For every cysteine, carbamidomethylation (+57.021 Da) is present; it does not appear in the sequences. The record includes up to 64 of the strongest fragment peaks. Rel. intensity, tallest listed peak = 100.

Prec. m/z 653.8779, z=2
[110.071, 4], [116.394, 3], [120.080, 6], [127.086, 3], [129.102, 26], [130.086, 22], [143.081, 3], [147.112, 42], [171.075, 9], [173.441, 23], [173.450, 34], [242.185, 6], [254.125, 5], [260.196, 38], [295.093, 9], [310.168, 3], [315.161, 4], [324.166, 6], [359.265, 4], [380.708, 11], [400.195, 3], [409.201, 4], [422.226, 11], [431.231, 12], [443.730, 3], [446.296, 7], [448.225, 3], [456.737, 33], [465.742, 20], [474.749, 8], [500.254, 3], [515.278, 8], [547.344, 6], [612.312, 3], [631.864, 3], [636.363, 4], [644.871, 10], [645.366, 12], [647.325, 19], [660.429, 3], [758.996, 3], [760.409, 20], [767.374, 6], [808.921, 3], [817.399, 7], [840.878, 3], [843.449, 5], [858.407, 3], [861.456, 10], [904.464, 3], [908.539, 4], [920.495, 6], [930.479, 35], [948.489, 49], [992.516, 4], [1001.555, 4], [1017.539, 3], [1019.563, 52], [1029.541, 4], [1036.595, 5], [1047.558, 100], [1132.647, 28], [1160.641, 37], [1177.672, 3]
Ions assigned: 1047.56 -> b9, 1019.56 -> a9, 948.49 -> b8, 147.11 -> y1, 260.20 -> y2, 1160.64 -> b10, 930.48 -> b8-H2O, 1132.65 -> a10, 129.10 -> y1-H2O, 130.09 -> y1-NH3, 760.41 -> b6, 465.74 -> b8-H2O++, 647.33 -> b5, 645.37 -> prec-NH3++, 431.23 -> b7++, 380.71 -> b6++, 422.23 -> b7-H2O++, 644.87 -> prec-H2O++, 861.46 -> b7, 474.75 -> b8++, 515.28 -> b9-H2O++, 446.30 -> y4, 920.50 -> a8, 242.19 -> y2-H2O, 120.08 -> imm(F), 324.17 -> b5++, 547.34 -> y5, 843.45 -> b7-H2O, 1036.60 -> y9, 254.13 -> b2-NH3, 359.27 -> y3, 908.54 -> y8, 315.16 -> b5-H2O++, 1029.54 -> b9-H2O, 660.43 -> y6, 500.25 -> b4
Match: NRQTFITSVIK - 99%
Formula: C58H99N17O17
Precursor error: +0.6 ppm
Matched intensity: 77%
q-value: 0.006
Protein: Acidic mammalian chitinase (CHIA, Q9BZP6)
Neutral mass: 1305.741 Da
Termini: one end was not made by the enzyme
Residues the ladder does not order: N1-R2

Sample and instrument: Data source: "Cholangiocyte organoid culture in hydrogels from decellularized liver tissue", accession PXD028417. The sample originates from Homo sapiens. Human intrahepatic cholangiocyte organoids were grown in hydrogels made from decellularized human liver extracellular matrix or in mouse tumor-derived basement membrane extract. Cells were labelled with heavy SILAC amino acids so that cell-produced proteins could be separated from hydrogel-derived ECM, and cell-free hydrogels served as negative controls. Conditions of this sample: run type: medium control; material: liver extracellular matrix hydrogel without cells; medium: human liver extracellular matrix hydrogel. Digested with trypsin. The measurements used Orbitrap Fusion as the mass spectrometer and HCD for fragmentation.